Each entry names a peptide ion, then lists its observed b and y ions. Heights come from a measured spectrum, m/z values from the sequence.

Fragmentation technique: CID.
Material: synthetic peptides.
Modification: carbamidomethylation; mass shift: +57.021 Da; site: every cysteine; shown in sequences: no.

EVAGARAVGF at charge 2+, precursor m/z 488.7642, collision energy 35
166.086[265] <y1+>
223.108[999] <y2+>
229.118[136] <b2+>
275.161[1] <y5++>
292.661[10] <b6++>
300.155[42] <b3+>
322.176[117] <y3+>
328.180[5] <b7++>
339.190[225] <y7++>
357.177[27] <b4+>
374.709[417] <y8++>
377.714[29] <b8++>
393.213[92] <y4+>
406.225[82] <b9++>
424.243[11] <y9++>
428.214[36] <b5+>
549.314[365] <y5+>
584.315[32] <b6+>
620.352[98] <y6+>
655.352[50] <b7+>
677.373[268] <y7+>
748.410[511] <y8+>
754.421[355] <b8+>
811.442[65] <b9+>

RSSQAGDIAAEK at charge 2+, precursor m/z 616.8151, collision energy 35
244.140[20] <b2+>
276.155[98] <y2+>
294.148[3] <b6++>
331.172[13] <b3+>
347.193[129] <y3+>
351.662[16] <b7++>
352.185[16] <y7++>
387.703[7] <y8++>
408.204[72] <b8++>
418.230[138] <y4+>
443.723[130] <b9++>
459.231[48] <b4+>
479.241[69] <b10++>
495.249[16] <y10++>
530.268[43] <b5+>
531.314[690] <y5+>
543.762[28] <b11++>
587.290[66] <b6+>
646.341[15] <y6+>
702.317[999] <b7+>
703.362[359] <y7+>
774.399[37] <y8+>
815.401[297] <b8+>
886.438[391] <b9+>
902.458[17] <y9+>
957.475[539] <b10+>
989.490[9] <y10+>
1076.522[29] <y11+>
1086.517[603] <b11+>

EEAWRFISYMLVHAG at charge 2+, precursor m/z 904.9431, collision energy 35
259.092[1] <b2+>
284.135[122] <y3+>
330.130[4] <b3+>
383.204[47] <y4+>
439.215[5] <y8++>
496.288[36] <y5+>
510.251[2] <b8++>
516.209[4] <b4+>
569.292[11] <y10++>
591.783[27] <b9++>
627.328[52] <y6+>
647.342[11] <y11++>
657.303[49] <b10++>
672.310[32] <b5+>
713.845[79] <b11++>
740.382[32] <y12++>
763.379[57] <b12++>
775.900[87] <y13++>
790.392[30] <y7+>
819.378[56] <b6+>
867.427[999] <b14++>
877.424[137] <y8+>
932.462[100] <b7+>
990.508[18] <y9+>
1019.495[33] <b8+>
1137.576[24] <y10+>
1182.558[79] <b9+>
1293.677[6] <y11+>
1313.598[102] <b10+>
1426.682[152] <b11+>
1479.757[9] <y12+>
1525.751[629] <b12+>
1550.794[3] <y13+>
1662.810[1] <b13+>
1679.836[1] <y14+>

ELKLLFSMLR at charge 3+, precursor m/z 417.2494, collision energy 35
175.119[86] <y1+>
186.118[7] <b3++>
210.125[64] <y3++>
243.134[8] <b2+>
253.641[726] <y4++>
288.203[361] <y2+>
299.202[12] <b5++>
327.176[683] <y5++>
371.229[15] <b3+>
372.736[91] <b6++>
419.243[59] <y3+>
440.260[4] <y7++>
481.773[17] <b8++>
504.307[61] <y8++>
506.276[999] <y4+>
538.315[26] <b9++>
560.849[9] <y9++>
597.397[41] <b5+>
653.344[161] <y5+>
744.465[18] <b6+>
766.428[1] <y6+>
831.497[5] <b7+>

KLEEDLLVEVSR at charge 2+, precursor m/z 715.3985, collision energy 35
242.186[62] <b2+>
262.151[50] <y2+>
361.219[213] <y3+>
371.229[78] <b3+>
421.237[8] <b7++>
490.262[522] <y4+>
500.271[52] <b4+>
589.330[537] <y5+>
615.298[381] <b5+>
651.351[26] <y11++>
702.414[632] <y6+>
728.383[100] <b6+>
815.499[688] <y7+>
841.467[286] <b7+>
930.525[531] <y8+>
940.535[308] <b8+>
1059.568[572] <y9+>
1069.578[179] <b9+>
1168.646[102] <b10+>
1188.611[999] <y10+>
1255.678[39] <b11+>
1301.695[728] <y11+>

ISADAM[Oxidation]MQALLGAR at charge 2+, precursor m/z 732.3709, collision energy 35
246.156[82] <y2+>
272.160[17] <b3+>
303.178[892] <y3+>
387.187[108] <b4+>
416.262[999] <y4+>
430.245[63] <y8++>
458.225[164] <b5+>
503.762[14] <y9++>
529.346[645] <y5+>
539.281[59] <y10++>
596.794[134] <y11++>
600.383[619] <y6+>
605.260[159] <b6+>
632.313[456] <y12++>
675.829[251] <y13++>
728.441[25] <y7+>
859.482[335] <y8+>
864.359[174] <b8+>
935.396[290] <b9+>
1006.517[601] <y9+>
1048.480[515] <b10+>
1077.554[403] <y10+>
1161.564[557] <b11+>
1192.581[235] <y11+>
1218.586[113] <b12+>
1263.618[87] <y12+>
1289.623[174] <b13+>
1350.650[30] <y13+>

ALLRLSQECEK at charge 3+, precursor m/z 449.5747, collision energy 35
147.113[2] <y1+>
185.128[113] <b2+>
227.660[7] <b4++>
276.155[1] <y2+>
283.118[2] <y4++>
284.202[9] <b5++>
298.213[8] <b3+>
327.719[27] <b6++>
347.147[11] <y5++>
390.663[11] <y6++>
391.748[19] <b7++>
436.186[14] <y3+>
454.314[5] <b4+>
456.269[3] <b8++>
525.256[82] <y8++>
536.284[6] <b9++>
565.229[41] <y4+>
567.398[9] <b5+>
581.798[999] <y9++>
638.340[72] <y10++>
654.430[13] <b6+>
693.287[29] <y5+>
780.319[7] <y6+>
782.488[4] <b7+>
893.403[2] <y7+>
1071.562[1] <b9+>

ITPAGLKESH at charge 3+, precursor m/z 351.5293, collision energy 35
122.058[1] <y2++>
156.077[17] <y1+>
215.139[135] <b2+>
243.109[2] <y2+>
250.627[1] <y4++>
307.169[4] <y5++>
312.192[1] <b3+>
335.680[14] <y6++>
341.218[3] <b7++>
371.198[5] <y7++>
372.151[2] <y3+>
383.229[1] <b4+>
405.740[2] <b8++>
419.725[999] <y8++>
440.250[2] <b5+>
449.256[3] <b9++>
470.248[135] <y9++>
500.246[2] <y4+>
553.334[1] <b6+>
613.330[1] <y5+>
670.352[3] <y6+>
741.389[1] <y7+>

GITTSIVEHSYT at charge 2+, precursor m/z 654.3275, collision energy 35
272.160[17] <b3+>
283.129[25] <y2+>
368.169[4] <y6++>
370.161[13] <y3+>
373.208[13] <b4+>
460.240[20] <b5+>
468.227[3] <y8++>
469.751[30] <b9++>
507.220[50] <y4+>
513.267[38] <b10++>
518.751[5] <y9++>
569.275[103] <y10++>
573.324[114] <b6+>
594.798[999] <b11++>
625.817[3] <y11++>
636.262[237] <y5+>
672.393[30] <b7+>
735.331[171] <y6+>
801.435[37] <b8+>
848.415[73] <y7+>
935.447[65] <y8+>
938.494[83] <b9+>
1025.526[236] <b10+>
1036.495[41] <y9+>
1137.542[37] <y10+>
1188.589[230] <b11+>

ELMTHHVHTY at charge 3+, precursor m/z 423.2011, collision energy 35
182.081[186] <y1+>
243.134[32] <b2+>
283.129[309] <y2+>
306.644[6] <b5++>
328.661[67] <y5++>
374.174[14] <b3+>
375.174[7] <b6++>
397.191[202] <y6++>
420.188[10] <y3+>
447.714[999] <y7++>
493.237[140] <b8++>
513.235[959] <y8++>
519.256[27] <y4+>
543.761[829] <b9++>
569.777[21] <y9++>
612.281[15] <b5+>
656.315[18] <y5+>

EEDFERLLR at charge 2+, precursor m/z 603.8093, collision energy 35
175.119[45] <y1+>
259.092[9] <b2+>
279.198[126] <y4++>
288.203[40] <y2+>
343.719[30] <y5++>
374.119[6] <b3+>
401.287[89] <y3+>
417.253[999] <y6++>
460.211[4] <b7++>
474.767[515] <y7++>
516.753[4] <b8++>
521.188[8] <b4+>
539.288[464] <y8++>
557.388[105] <y4+>
650.230[15] <b5+>
686.431[8] <y5+>
806.332[27] <b6+>
833.499[6] <y6+>
919.416[26] <b7+>
948.526[6] <y7+>
1032.500[193] <b8+>
1077.569[1] <y8+>

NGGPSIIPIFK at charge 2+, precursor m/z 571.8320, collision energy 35
172.072[60] <b2+>
229.093[206] <b3+>
294.181[81] <y2+>
309.205[12] <y5++>
326.146[31] <b4+>
407.265[13] <y3+>
409.263[5] <y7++>
413.178[40] <b5+>
457.789[990] <y8++>
486.300[342] <y9++>
504.318[999] <y4+>
514.811[122] <y10++>
526.262[295] <b6+>
617.402[942] <y5+>
639.346[288] <b7+>
730.486[145] <y6+>
736.399[12] <b8+>
817.518[66] <y7+>
849.483[68] <b9+>
914.571[718] <y8+>
971.592[106] <y9+>
996.551[92] <b10+>
1028.614[6] <y10+>

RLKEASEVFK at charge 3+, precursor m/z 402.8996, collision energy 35
147.113[274] <y1+>
197.128[17] <y3++>
264.169[385] <b4++>
270.192[392] <b2+>
294.181[321] <y2+>
299.687[322] <b5++>
305.166[67] <y5++>
340.684[43] <y6++>
343.203[52] <b6++>
393.250[999] <y3+>
398.287[527] <b3+>
407.725[38] <b7++>
457.259[267] <b8++>
469.253[67] <y8++>
522.292[196] <y4+>
525.795[34] <y9++>
527.330[146] <b4+>
530.793[515] <b9++>
598.367[101] <b5+>
609.324[451] <y5+>
680.361[312] <y6+>
685.399[7] <b6+>
809.404[66] <y7+>
814.442[30] <b7+>
913.510[27] <b8+>
937.499[10] <y8+>

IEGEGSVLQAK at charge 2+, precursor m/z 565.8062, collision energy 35
218.150[35] <y2+>
243.134[262] <b2+>
300.155[35] <b3+>
323.200[1] <y6++>
346.208[50] <y3+>
351.711[1] <y7++>
416.232[1] <y8++>
429.198[98] <b4+>
444.743[20] <y9++>
459.293[108] <y4+>
486.219[11] <b5+>
509.264[52] <y10++>
558.361[61] <y5+>
573.251[1] <b6+>
645.393[63] <y6+>
672.320[34] <b7+>
702.414[365] <y7+>
785.404[30] <b8+>
831.457[51] <y8+>
888.479[999] <y9+>
913.463[47] <b9+>
984.500[24] <b10+>
1017.521[77] <y10+>